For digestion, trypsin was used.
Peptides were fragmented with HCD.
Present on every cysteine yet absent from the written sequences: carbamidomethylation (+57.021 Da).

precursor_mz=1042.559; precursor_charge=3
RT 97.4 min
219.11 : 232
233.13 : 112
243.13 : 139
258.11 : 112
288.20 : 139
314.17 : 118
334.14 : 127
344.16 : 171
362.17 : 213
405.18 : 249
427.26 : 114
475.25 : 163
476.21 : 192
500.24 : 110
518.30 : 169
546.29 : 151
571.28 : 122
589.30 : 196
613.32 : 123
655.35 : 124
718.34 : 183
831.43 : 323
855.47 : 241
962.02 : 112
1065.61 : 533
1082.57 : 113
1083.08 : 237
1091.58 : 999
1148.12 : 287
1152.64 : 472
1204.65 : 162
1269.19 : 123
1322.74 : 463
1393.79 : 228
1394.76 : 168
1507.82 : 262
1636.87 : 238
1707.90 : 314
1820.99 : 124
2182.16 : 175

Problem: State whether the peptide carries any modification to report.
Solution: None.

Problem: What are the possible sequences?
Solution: AFADALELIPYTLAENAGLSPIHTVTELR
How sure: confident

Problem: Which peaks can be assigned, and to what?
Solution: 219.11: b2, 243.13: internal LE, 258.11: internal ADA, 288.20: y2, 314.17: internal ALE, 334.14: internal FAD, 344.16: internal PYT-H2O, 362.17: internal PYT, 405.18: b4, 427.26: internal ALEL, 475.25: internal IPYT, 476.21: b5, 518.30: y4, 546.29: internal PYTLA, 589.30: b6, 718.34: b7, 831.43: b8, 855.47: y7, 1065.61: y9, 1082.57: y20-H2O++, 1083.08: y20-NH3++, 1091.58: y20++, 1148.12: y21++, 1152.64: y10, 1269.19: y23++, 1322.74: y12, 1393.79: y13, 1507.82: y14, 1636.87: y15, 1707.90: y16, 1820.99: y17, 2182.16: y20